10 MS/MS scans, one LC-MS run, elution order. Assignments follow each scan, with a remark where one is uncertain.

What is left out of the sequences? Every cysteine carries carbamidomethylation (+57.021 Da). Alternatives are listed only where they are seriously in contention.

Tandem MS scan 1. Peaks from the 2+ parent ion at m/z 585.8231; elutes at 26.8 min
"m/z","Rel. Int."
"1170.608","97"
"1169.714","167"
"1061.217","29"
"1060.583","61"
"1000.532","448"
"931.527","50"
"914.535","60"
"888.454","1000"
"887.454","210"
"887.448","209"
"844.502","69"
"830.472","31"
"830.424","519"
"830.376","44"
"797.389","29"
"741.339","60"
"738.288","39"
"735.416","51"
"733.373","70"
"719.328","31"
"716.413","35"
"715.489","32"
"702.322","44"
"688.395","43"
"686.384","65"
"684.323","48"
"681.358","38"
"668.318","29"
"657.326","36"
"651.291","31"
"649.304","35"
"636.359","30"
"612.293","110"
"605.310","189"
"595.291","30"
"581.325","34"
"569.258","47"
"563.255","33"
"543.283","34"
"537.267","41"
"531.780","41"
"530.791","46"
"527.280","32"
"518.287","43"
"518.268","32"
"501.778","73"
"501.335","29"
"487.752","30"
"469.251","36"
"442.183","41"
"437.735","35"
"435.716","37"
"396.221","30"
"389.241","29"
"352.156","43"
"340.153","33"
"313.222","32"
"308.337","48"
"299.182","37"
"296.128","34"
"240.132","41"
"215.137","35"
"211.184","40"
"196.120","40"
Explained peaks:
mz,ion
389.241,y3
518.287,y4
605.310,y5
733.373,y6
830.424,y7
887.448,y8
1000.532,y9
435.716,y8-NH3++
684.323,internal PQSELE
Sequences that fit: {"AVIGPQSELEK": "99%"}
Elemental formula: C51H87N13O18; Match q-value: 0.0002; Protein match: Dual-specificity RNA pseudouridine synthase RluF (CCNA_00898, A0A0H3C4W2); Organism: Caulobacter vibrioides

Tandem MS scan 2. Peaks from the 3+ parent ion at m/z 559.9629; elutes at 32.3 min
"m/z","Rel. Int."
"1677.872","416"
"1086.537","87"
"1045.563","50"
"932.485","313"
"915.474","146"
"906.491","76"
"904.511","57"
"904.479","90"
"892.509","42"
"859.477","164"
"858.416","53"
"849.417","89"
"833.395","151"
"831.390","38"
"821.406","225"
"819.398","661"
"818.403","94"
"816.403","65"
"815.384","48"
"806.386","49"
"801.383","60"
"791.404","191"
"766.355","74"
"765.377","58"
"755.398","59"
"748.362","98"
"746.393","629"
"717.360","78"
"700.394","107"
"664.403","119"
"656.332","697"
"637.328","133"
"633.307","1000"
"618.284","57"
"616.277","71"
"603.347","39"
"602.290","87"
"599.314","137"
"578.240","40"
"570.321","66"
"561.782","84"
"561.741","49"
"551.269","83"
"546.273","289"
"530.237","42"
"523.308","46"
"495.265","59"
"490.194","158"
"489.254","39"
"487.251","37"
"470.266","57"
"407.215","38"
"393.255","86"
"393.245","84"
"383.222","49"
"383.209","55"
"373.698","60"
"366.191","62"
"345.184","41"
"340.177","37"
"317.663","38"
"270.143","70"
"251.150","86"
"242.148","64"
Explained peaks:
mz,ion
383.209,y3
546.273,y4
633.307,y5
746.393,y6
373.698,y6++
859.477,y7
470.266,b4
599.314,b5
656.332,b6
819.398,b7
932.485,b8
1045.563,b9
366.191,y3-NH3
616.277,y5-NH3
801.383,b7-H2O
791.404,a7
904.479,a8
1677.872,precursor
Sequences that fit: {"RLEAEGYLLSYHAR": "99%"}
Elemental formula: C75H116N22O22; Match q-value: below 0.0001; Protein match: Lrp-family transcriptional regulator (CCNA_00616, A0A0H3C676); Organism: Caulobacter vibrioides

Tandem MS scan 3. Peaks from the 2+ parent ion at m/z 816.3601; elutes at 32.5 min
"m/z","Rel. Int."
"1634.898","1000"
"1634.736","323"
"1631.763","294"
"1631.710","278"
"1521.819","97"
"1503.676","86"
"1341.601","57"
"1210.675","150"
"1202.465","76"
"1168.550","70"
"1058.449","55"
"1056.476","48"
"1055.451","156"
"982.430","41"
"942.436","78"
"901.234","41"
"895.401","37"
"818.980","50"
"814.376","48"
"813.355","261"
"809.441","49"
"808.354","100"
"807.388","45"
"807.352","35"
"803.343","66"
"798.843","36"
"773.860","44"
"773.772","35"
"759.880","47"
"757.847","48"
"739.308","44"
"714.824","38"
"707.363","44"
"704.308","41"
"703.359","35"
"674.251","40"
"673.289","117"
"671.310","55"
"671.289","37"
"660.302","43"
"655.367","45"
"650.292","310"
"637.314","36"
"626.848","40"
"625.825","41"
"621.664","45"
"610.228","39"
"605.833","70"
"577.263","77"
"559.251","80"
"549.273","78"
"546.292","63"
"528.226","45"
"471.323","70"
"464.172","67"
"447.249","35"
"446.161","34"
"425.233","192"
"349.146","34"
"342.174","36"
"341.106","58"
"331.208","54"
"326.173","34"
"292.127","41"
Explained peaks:
mz,ion
331.208,y3
650.292,y6
813.355,y7
1055.451,y9
528.226,y9++
1168.550,y10
292.127,b3
349.146,b4
464.172,b5
577.263,b6
982.430,b9
446.161,b5-H2O
559.251,b6-H2O
673.289,b7-H2O
807.352,precursor-H2O++
1631.710,precursor
Sequences that fit: {"SGFGDLNQYGM(ox)DGVR": "99%"}
Elemental formula: C68H102N20O25S; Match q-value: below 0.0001; Protein match: methylmalonate-semialdehyde dehydrogenase (CoA acylating) (iolA, A0A0H3C960); Organism: Caulobacter vibrioides

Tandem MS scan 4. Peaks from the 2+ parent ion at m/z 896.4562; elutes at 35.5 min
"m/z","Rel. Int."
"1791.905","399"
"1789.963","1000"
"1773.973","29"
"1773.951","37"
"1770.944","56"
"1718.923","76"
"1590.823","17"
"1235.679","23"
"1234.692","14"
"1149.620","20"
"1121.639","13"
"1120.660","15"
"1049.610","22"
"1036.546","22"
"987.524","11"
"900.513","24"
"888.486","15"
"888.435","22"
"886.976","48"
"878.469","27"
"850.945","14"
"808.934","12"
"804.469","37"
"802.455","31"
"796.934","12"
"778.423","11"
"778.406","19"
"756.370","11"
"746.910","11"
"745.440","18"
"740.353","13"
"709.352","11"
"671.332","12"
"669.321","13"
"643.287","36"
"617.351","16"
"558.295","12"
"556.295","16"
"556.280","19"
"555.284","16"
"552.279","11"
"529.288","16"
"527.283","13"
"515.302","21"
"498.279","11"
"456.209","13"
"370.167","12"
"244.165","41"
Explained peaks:
mz,ion
244.165,y2
878.469,y7
1036.546,y9
1149.620,y10
1590.823,y14
370.167,b4
643.287,b6
756.370,b7
1791.905,precursor
Sequences that fit: {"SNPACLISAVTYRDPK": "90%"}
Elemental formula: C77H126N22O25S; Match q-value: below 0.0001; Protein match: Glyoxalase family protein (CCNA_01338, A0A0H3C7N5); Organism: Caulobacter vibrioides

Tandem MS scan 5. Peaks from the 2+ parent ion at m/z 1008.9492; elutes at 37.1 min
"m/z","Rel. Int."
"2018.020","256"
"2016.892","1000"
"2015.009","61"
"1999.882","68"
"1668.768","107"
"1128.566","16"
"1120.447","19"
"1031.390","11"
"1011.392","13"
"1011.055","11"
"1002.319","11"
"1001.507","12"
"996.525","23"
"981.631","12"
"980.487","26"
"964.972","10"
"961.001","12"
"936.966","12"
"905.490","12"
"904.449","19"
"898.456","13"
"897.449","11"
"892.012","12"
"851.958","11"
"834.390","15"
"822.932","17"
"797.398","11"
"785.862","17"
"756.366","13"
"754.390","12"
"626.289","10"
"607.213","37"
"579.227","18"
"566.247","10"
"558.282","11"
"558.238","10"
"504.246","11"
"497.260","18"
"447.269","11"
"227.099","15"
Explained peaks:
mz,ion
497.260,y4
897.449,y8
996.525,y9
785.862,y14++
834.390,y15++
607.213,b5
1120.447,b10
579.227,a5
2016.892,precursor
Sequences that fit: {"YGEPCPDAMVESALNHAR": "90%"}
Elemental formula: C84H129N25O29S2; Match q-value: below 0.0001; Protein match: 4-hydroxy-3-methylbut-2-en-1-yl diphosphate synthase (flavodoxin) (ispG, Q9A9W0); Organism: Caulobacter vibrioides

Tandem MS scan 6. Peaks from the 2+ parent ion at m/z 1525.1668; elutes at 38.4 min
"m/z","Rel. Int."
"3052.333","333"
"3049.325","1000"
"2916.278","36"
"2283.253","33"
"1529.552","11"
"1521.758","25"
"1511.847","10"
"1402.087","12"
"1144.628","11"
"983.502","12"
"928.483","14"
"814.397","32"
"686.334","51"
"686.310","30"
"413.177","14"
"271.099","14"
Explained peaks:
mz,ion
686.334,y7
814.397,y8
1402.087,b26++
2916.278,b27
3049.325,precursor
Sequences that fit: {"FVFHNPNETDACGCGESVTIQPAAEALD": "60%"}

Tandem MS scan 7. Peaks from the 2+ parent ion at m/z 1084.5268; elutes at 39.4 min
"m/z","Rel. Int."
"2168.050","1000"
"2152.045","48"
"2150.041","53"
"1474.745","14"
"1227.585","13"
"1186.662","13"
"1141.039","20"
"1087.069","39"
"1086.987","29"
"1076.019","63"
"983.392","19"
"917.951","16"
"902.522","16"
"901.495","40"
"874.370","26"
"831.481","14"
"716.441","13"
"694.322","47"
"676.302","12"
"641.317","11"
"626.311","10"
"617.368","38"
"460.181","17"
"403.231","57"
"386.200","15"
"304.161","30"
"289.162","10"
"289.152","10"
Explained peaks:
mz,ion
304.161,y2
403.231,y3
617.368,y5
716.441,y6
901.495,y8
1474.745,y14
917.951,y17++
694.322,b6
983.392,b8
386.200,y3-NH3
676.302,b6-H2O
1076.019,precursor-NH3++
2168.050,precursor
Sequences that fit: {"YGLQTMCEGGGLANVTIVER": "90%"}
Elemental formula: C91H150N26O31S2; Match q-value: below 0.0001; Protein match: 3-ketoacyl-CoA thiolase (CCNA_00820, A0A0H3C6D4); Organism: Caulobacter vibrioides

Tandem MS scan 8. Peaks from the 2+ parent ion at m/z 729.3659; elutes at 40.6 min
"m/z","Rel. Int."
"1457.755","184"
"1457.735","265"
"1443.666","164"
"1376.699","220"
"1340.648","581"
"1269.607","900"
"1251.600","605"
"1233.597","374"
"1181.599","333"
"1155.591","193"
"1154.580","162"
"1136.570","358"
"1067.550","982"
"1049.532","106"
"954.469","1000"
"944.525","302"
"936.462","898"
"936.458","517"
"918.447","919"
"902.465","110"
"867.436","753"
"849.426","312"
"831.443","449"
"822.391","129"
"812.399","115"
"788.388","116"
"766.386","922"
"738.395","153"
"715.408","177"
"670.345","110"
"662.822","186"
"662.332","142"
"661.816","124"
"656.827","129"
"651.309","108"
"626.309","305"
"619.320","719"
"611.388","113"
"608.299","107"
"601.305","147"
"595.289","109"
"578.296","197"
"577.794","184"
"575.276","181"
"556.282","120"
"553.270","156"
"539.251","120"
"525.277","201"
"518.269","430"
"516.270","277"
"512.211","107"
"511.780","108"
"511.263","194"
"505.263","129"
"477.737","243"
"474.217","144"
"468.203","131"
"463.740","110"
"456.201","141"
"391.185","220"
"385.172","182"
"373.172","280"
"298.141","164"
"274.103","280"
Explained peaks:
mz,ion
391.185,y4
518.269,b4
619.320,b5
766.386,b6
867.436,b7
954.469,b8
477.737,b8++
1067.550,b9
1154.580,b10
577.794,b10++
1269.607,b11
1340.648,b12
373.172,y4-H2O
601.305,b5-H2O
849.426,b7-H2O
936.458,b8-H2O
1049.532,b9-H2O
525.277,b9-H2O++
1136.570,b10-H2O
1251.600,b11-H2O
626.309,b11-H2O++
661.816,b12-H2O++
738.395,a6
274.103,internal SDA
578.296,b10++ isotope
1155.591,b10 isotope
Sequences that fit: {"VRDFTFTSLSDAV": "99%"}
Elemental formula: C65H100N16O22; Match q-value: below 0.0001; Protein match: TldD/PmbA family protein (CCNA_02915, A0A0H3CB00); Organism: Caulobacter vibrioides

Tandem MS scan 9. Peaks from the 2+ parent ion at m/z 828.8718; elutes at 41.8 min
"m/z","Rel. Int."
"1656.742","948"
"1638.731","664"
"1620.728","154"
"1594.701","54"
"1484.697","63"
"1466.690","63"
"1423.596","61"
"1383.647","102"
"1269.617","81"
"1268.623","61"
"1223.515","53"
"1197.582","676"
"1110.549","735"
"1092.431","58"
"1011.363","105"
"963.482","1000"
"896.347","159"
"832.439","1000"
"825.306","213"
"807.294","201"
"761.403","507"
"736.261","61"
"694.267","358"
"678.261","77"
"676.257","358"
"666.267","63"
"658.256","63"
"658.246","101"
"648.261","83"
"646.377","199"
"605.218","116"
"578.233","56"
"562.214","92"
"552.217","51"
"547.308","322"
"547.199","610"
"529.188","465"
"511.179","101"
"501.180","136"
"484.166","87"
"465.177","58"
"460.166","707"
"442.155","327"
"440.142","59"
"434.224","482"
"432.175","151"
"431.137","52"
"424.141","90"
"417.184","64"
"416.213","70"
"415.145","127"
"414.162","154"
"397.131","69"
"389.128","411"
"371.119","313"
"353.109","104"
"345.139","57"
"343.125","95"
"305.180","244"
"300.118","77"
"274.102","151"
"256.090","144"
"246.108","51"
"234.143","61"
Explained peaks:
mz,ion
234.143,y2
305.180,y3
434.224,y4
547.308,y5
646.377,y6
761.403,y7
832.439,y8
963.482,y9
1110.549,y10
1197.582,y11
1268.623,y12
1383.647,y13
1484.697,y14
274.102,b3
389.128,b4
460.166,b5
547.199,b6
694.267,b7
825.306,b8
896.347,b9
1011.363,b10
1223.515,b12
1423.596,b14
416.213,y4-H2O
1466.690,y14-H2O
256.090,b3-H2O
371.119,b4-H2O
442.155,b5-H2O
529.188,b6-H2O
676.257,b7-H2O
807.294,b8-H2O
1092.431,b11-H2O
246.108,a3
432.175,a5
666.267,a7
1656.742,precursor
345.139,internal GTDA
465.177,internal FMAD
1269.617,y12 isotope
Sequences that fit: {"DGTDASFMADVIEASK": "99%"}
Elemental formula: C69H109N17O28S; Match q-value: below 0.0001; Protein match: Thioredoxin (CCNA_00109, A0A0H3C5Z7); Organism: Caulobacter vibrioides

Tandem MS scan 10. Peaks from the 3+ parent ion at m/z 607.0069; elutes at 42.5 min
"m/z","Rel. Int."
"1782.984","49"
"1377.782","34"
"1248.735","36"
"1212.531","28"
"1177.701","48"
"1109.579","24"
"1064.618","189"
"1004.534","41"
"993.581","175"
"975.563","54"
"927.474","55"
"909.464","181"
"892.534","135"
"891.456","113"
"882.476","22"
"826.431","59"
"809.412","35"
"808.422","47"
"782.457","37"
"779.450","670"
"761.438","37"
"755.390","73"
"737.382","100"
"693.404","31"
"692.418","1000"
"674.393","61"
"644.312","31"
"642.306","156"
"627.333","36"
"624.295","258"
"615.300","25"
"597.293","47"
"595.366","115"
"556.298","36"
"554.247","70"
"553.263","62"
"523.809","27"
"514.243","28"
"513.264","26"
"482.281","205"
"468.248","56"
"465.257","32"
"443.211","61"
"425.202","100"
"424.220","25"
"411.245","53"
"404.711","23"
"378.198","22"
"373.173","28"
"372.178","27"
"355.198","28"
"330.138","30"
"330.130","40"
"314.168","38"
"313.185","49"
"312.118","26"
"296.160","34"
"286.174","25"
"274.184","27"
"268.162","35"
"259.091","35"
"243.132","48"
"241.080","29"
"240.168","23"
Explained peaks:
mz,ion
274.184,y2
411.245,y3
482.281,y4
595.366,y5
692.418,y6
779.450,y7
892.534,y8
993.581,y9
1064.618,y10
1177.701,y11
1248.735,y12
1377.782,y13
313.185,b3
642.306,b6
755.390,b7
826.431,b8
927.474,b9
465.257,y4-NH3
761.438,y7-H2O
975.563,y9-H2O
523.809,y10-H2O++
296.160,b3-NH3
424.220,b4-H2O
425.202,b4-NH3
553.263,b5-H2O
554.247,b5-NH3
624.295,b6-H2O
737.382,b7-H2O
808.422,b8-H2O
909.464,b9-H2O
1109.579,b11-H2O
241.080,internal EE-H2O
243.132,internal LE
259.091,internal EE
286.174,internal IAT
312.118,internal EEA-H2O
314.168,internal ALE
330.130,internal EEA
372.178,internal LEE
443.211,internal ALEE
Sequences that fit: {"QALEEAIATLSPIAHVR": "99%"}
Elemental formula: C80H135N23O25; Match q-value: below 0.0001; Protein match: histidine kinase (CCNA_01352, A0A0H3C728); Organism: Caulobacter vibrioides

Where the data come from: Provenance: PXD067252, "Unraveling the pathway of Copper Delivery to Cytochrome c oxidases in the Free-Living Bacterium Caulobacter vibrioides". Sample species: Caulobacter vibrioides NA1000. Experimental condition: strain: NA1000; material: whole cells. Cleavage enzyme: trypsin. Instrument of acquisition: timsTOF Pro.